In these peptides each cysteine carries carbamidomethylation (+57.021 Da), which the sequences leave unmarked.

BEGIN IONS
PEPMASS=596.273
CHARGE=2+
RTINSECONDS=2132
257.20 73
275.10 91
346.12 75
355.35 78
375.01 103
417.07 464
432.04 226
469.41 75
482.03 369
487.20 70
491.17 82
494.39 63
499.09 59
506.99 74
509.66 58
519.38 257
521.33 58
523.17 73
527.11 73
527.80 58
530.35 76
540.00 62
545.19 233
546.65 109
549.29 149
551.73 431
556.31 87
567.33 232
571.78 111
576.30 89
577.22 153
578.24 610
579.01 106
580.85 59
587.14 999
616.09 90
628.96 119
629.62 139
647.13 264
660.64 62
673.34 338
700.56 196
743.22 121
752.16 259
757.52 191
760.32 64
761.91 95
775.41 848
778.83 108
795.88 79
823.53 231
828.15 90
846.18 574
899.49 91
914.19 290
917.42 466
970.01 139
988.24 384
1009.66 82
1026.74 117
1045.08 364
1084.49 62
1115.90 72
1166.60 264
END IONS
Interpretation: GYGPGSGAGAAAAGGA (99%)
Mods: none
Molecular formula: C49H74N16O19
Explained intensity: 48%
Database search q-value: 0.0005
Species: Nephila pilipes
Peptide ends: one end was not made by the enzyme
Matched peaks: 275.10: y4+ | 346.12: y5+ | 375.01: b4+ | 417.07: y6+ | 432.04: b5+ | 491.17: a6+ | 527.11: y8-H2O+ | 545.19: y8+ | 576.30: b7+ | 587.14: parent-H2O++ | 616.09: y9+ | 647.13: b8+ | 673.34: y10+ | 760.32: y11+ | 775.41: b10+ | 828.15: b11-H2O+ | 846.18: b11+ | 914.19: y13+ | 917.42: b12+ | 988.24: b13+ | 1084.49: b15-H2O+

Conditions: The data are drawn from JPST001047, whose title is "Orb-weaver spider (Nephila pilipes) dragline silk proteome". Sample: Nephila pilipes. Conditions of this sample: material: dragline silk. Proteolytic enzyme: trypsin. Which instrument? LTQ Orbitrap. The fragment scans are low resolution (about ±0.5 m/z).